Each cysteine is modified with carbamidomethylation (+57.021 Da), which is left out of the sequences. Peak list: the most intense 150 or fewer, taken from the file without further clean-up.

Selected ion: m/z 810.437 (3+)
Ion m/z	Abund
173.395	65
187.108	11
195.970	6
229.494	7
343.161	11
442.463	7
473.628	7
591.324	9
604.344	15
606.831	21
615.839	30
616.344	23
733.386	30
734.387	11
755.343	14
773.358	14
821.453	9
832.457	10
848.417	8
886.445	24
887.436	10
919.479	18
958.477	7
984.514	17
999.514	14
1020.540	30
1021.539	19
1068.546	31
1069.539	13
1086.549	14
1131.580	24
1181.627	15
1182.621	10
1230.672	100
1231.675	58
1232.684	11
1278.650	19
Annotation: 604.34 [y5], 733.39 [y6 +E], 832.46 [y7 +V], 919.48 [y8 +S], 1020.54 [y9 +T], 1230.67 [y11 +PL], 615.84 [y11^2], 773.36 [b8], 886.45 [b9 +I], 999.51 [b10 +L], 1086.55 [b11 +S], 606.83 [y11-H2O^2], 755.34 [b8-H2O], 1068.55 [b11-H2O], 1181.63 [b12-H2O], 187.11 [int. SV], 616.34 [y11^2 isotope], 734.39 [y6 isotope], 1021.54 [y9 isotope], 1182.62 [b12-H2O isotope], 1231.68 [y11 isotope], 1232.68 [y11 2nd isotope]
First choice: DPSLGATMILSIPLTSVESTLQR
Confidence in the match: 90%
Mods: none; Formula: C105H181N27O36S; Theoretical neutral mass: 2428.2883 Da; Share of listed intensity explained: 70%; Backbone bonds with an ion: 10 of 22; From protein: histidine kinase (tcrY, A0A0D8FYA4); Precursor neutral mass: 2428.289 Da; Order not fixed by the main ion series: D1-M8, P13-L14, S19-R23
Another precursor seems to contribute: DVQFFYNLYVANK, charge 2, m/z 810.91; its peaks: 343.16 [b3], 821.45 [y7], 984.51 [y8], 1131.58 [y9], 1278.65 [y10]

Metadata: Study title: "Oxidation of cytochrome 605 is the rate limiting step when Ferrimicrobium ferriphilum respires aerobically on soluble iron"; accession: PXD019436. The analysed material came from Ferrimicrobium acidiphilum DSM 19497. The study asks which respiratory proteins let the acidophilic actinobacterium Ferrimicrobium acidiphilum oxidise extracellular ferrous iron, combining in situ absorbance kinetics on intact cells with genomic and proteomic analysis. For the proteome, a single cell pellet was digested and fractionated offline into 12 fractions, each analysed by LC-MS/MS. Experimental condition: run type: fraction series; strain: DSM 19497; material: cells; fraction: basic reverse phase fraction 04. The digesting enzyme was trypsin. Instrument: Orbitrap Fusion; fragmentation: HCD.